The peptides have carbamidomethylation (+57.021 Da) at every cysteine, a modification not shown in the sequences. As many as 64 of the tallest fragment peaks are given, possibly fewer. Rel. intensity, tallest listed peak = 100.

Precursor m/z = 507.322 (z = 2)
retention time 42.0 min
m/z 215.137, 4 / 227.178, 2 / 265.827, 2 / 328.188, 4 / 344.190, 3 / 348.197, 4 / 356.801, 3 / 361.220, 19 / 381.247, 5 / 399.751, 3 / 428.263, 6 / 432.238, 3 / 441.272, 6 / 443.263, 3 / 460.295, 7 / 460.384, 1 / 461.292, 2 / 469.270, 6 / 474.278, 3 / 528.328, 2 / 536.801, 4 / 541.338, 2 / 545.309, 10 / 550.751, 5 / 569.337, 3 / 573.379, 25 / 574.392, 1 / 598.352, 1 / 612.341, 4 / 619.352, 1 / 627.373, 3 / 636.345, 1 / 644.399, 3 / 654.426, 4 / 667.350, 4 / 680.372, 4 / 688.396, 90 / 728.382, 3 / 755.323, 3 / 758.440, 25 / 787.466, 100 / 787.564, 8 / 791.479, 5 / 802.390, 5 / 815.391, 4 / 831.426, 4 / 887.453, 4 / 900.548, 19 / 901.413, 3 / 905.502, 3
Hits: {"LLVDIVVSR": "confident"}
Modifications: none
Formula: C46H84N12O13
Calculated mass: 1012.6281 Da
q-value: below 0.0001
Protein's organism: Flavobacterium johnsoniae
Measured neutral mass: 1012.629 Da
Fragment assignments: 227.178: b2, 328.188: LVD internal, 344.190: y3-NH3, 361.220: y3, 441.272: b4, 443.263: y4-NH3, 460.295: y4, 573.379: y5, 688.396: y6, 787.466: y7, 900.548: y8

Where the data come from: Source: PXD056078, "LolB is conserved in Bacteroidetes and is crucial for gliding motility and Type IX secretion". Sampled organism(s): Flavobacterium johnsoniae. The digestion used trypsin. Instrument used: timsTOF Pro.